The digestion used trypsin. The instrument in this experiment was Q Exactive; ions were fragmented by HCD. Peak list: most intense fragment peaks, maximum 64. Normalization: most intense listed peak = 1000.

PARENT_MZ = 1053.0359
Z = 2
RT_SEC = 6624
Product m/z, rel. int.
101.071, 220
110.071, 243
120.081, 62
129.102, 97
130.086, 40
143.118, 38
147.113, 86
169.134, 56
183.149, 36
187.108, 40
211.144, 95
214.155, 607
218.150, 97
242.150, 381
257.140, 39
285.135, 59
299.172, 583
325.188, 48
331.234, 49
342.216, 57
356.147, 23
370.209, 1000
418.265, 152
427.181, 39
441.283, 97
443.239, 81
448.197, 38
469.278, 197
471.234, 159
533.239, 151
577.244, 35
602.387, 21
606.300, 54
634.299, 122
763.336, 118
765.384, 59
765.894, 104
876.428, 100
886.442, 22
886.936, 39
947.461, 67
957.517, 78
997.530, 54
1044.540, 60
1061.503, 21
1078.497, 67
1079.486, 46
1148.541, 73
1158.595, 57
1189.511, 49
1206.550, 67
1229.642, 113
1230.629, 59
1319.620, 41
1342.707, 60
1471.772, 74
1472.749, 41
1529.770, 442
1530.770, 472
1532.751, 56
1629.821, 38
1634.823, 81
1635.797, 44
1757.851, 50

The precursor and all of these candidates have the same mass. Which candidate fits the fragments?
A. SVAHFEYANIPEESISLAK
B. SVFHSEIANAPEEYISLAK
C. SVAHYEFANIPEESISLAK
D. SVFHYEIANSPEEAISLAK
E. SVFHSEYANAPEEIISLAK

D, peptide SVFHYEIANSPEEAISLAK. b and y ion matches: 5 for A, 8 for B, 5 for C, 21 for D and 8 for E.

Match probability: 99%
Peak assignments: y1 = 147.113, y2 = 218.150, y3 = 331.234, y4 = 418.265, y6 = 602.387, y9 = 957.517, y10 = 1044.540, y11 = 1158.595, y12 = 1229.642, y13 = 1342.707, y14 = 1471.772, y15 = 1634.823, y16 2+ = 886.442, b2 = 187.108, b4 = 471.234, b5 = 634.299, b6 = 763.336, b7 = 876.428, b8 = 947.461, b9 = 1061.503, b10 = 1148.541, y1-H2O = 129.102, y1-NH3 = 130.086, a4 = 443.239, a5 = 606.300, internal IAN = 299.172, internal PEE = 356.147, internal PEEA = 427.181, internal FHY = 448.197, internal FHYE = 577.244, imm(H) = 110.071, imm(F) = 120.081, y16 2+ iso1 = 886.936